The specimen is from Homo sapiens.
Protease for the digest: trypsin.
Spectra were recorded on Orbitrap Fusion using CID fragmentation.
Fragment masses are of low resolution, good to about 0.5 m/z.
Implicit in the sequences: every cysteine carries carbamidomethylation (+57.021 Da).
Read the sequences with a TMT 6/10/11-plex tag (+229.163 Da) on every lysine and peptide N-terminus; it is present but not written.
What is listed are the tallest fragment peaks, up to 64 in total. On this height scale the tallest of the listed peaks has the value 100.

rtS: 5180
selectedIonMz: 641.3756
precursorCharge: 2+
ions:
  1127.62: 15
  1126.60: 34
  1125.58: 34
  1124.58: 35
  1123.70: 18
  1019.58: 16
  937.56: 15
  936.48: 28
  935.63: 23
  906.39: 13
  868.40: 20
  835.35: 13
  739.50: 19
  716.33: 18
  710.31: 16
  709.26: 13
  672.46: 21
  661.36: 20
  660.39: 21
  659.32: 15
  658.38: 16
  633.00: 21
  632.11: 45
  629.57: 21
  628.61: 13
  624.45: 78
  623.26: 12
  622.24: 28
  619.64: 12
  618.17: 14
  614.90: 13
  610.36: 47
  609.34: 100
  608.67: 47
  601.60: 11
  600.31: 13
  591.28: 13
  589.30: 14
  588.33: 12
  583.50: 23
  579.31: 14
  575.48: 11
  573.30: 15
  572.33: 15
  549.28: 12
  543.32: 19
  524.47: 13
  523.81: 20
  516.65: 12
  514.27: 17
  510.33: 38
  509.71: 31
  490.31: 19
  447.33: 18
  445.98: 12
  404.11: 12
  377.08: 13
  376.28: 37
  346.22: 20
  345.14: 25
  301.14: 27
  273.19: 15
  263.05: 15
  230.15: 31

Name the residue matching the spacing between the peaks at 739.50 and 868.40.
The gap amounts to 128.90; the matching residue is glutamate (E) at residue mass 129.04.

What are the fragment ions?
[(376.28, "y1 +K"), (447.33, "y2 +A"), (739.50, "y4 +EY"), (868.40, "y5 +E"), (301.14, "b1 +A"), (543.32, "b3 +IE"), (672.46, "b4 +E"), (835.35, "b5 +Y"), (906.39, "b6 +A"), (273.19, "a1"), (632.11, "precursor-H2O²⁺"), (377.08, "y1 13C")]

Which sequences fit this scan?
AIEEYAK
Est. probability: 99%